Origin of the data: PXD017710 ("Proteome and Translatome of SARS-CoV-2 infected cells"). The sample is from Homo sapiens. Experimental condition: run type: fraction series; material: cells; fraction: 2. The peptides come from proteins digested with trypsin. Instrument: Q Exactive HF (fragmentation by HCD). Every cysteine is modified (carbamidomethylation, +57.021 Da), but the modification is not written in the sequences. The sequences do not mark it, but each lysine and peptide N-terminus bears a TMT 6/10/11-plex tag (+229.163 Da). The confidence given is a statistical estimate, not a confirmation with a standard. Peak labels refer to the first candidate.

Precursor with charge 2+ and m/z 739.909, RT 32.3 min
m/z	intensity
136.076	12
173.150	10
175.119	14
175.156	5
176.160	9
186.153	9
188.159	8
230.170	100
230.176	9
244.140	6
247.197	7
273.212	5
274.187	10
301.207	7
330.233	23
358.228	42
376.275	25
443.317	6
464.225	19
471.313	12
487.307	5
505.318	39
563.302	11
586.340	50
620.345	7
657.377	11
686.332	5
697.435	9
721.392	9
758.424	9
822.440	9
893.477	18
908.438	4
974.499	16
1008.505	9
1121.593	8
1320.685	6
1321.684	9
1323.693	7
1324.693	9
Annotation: 376.275 y_1, 505.318 y_2, 620.345 y_3, 721.392 y_4, 822.440 y_5, 893.477 y_6, 1008.505 y_7, 1121.593 y_8, 358.228 b_1, 471.313 b_2, 586.340 b_3, 657.377 b_4, 758.424 b_5, 974.499 b_7, 487.307 y_2-H2O, 330.233 a_1, 443.317 a_2, 230.170 cleaved tag
Call: QLDATTDEK - 99%
Modifications: only the fixed ones
Formula: C57[13C]8H109N13[15N]2O23
Calculated monoisotopic mass: 1477.8030 Da
Explained intensity: 68%
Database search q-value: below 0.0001
Protein's organism: Homo sapiens
Order not shown by the fragments: none